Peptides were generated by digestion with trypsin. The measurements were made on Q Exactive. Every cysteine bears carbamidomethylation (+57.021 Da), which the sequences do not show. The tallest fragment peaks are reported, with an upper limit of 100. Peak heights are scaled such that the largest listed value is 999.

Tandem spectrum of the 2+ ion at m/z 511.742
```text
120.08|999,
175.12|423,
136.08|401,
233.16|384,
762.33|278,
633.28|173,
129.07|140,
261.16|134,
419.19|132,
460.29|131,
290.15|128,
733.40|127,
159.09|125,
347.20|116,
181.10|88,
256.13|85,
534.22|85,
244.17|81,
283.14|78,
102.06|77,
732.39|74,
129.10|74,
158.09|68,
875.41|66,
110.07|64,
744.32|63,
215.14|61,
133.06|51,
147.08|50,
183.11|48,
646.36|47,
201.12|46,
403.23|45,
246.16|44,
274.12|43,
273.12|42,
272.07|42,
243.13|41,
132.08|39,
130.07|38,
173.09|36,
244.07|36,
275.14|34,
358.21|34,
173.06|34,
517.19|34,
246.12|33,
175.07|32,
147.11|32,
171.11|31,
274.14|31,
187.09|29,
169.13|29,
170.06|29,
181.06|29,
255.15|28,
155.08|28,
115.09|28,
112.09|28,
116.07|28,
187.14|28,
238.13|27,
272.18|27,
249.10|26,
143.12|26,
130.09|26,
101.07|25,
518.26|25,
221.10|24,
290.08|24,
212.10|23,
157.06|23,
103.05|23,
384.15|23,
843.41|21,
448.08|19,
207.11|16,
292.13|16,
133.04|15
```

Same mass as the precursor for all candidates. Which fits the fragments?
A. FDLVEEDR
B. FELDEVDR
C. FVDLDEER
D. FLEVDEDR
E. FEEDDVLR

FLEVDEDR, listed as D.

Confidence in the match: 0.99
Peak annotations:
175.12,y1
290.15,y2
419.19,y3
534.22,y4
633.28,y5
762.33,y6
875.41,y7
261.16,b2
158.09,y1-NH3
273.12,y2-NH3
517.19,y4-NH3
744.32,y6-H2O
233.16,a2
215.14,internal-LE-CO
243.13,internal-LE
102.06,imm(E)
112.09,imm(R-NH3)
120.08,imm(F)